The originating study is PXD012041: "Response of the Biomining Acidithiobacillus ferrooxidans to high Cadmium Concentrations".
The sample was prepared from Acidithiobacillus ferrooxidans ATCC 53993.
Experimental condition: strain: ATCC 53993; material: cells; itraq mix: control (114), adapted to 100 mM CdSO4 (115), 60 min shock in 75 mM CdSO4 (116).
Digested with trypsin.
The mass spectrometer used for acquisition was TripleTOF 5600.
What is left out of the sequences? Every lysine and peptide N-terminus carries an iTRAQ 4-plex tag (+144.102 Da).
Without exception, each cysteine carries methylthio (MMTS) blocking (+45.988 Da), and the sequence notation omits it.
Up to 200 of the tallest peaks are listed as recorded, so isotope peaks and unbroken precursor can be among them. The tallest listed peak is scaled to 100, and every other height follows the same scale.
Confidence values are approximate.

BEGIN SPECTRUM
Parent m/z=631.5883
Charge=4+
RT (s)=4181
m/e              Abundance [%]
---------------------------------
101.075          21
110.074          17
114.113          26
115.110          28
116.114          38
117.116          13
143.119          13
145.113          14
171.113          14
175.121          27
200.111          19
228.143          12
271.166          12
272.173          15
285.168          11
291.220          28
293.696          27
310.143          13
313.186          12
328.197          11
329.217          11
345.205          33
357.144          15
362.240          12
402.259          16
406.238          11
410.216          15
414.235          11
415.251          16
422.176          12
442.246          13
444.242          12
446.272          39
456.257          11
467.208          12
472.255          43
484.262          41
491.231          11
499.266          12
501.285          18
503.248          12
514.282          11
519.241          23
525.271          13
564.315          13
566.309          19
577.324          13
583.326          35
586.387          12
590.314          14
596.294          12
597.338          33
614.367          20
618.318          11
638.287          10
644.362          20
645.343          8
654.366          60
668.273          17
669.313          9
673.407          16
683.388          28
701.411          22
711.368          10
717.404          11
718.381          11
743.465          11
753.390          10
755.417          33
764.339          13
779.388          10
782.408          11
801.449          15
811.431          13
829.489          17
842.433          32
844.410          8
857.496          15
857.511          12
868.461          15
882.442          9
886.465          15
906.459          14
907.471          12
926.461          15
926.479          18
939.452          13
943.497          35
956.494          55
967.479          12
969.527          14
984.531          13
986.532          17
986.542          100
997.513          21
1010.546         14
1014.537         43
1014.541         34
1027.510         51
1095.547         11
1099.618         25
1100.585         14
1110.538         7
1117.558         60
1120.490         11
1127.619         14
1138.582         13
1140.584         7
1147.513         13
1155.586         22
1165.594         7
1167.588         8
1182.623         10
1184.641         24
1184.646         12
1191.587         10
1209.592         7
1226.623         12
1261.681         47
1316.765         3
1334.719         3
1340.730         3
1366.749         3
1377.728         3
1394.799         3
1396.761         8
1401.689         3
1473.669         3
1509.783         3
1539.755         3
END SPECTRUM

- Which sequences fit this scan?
    REALSQGGAIGLAQANSTAHTGIR [99%]

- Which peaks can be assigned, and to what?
  175.121 (y1) | 446.272 (y4) | 583.326 (y5) | 654.366 (y6) | 755.417 (y7) | 842.433 (y8) | 956.494 (y9) | 1027.510 (y10) | 1155.586 (y11) | 1226.623 (y12) | 1509.783 (y15) | 501.285 (b3) | 614.367 (b4) | 701.411 (b5) | 943.497 (b8) | 472.255 (b8^2) | 1014.541 (b9) | 1127.619 (b10) | 564.315 (b10^2) | 1184.646 (b11) | 328.197 (y3-NH3) | 566.309 (y5-NH3) | 939.452 (y9-NH3) | 1138.582 (y11-NH3) | 1209.592 (y12-NH3) | 782.408 (y16-NH3^2) | 484.262 (b3-NH3) | 597.338 (b4-NH3) | 683.388 (b5-H2O) | 406.238 (b6-H2O^2) | 868.461 (b7-H2O) | 926.479 (b8-NH3) | 997.513 (b9-NH3) | 499.266 (b9-NH3^2) | 402.259 (a2) | 673.407 (a5) | 986.542 (a9) | 143.119 (int(IG-CO)) | 171.113 (int(IG)) | 313.186 (int(LAQ)) | 110.074 (immonium H) | 114.113 (reporter ion) | 115.110 (reporter ion) | 116.114 (reporter ion) | 117.116 (reporter ion)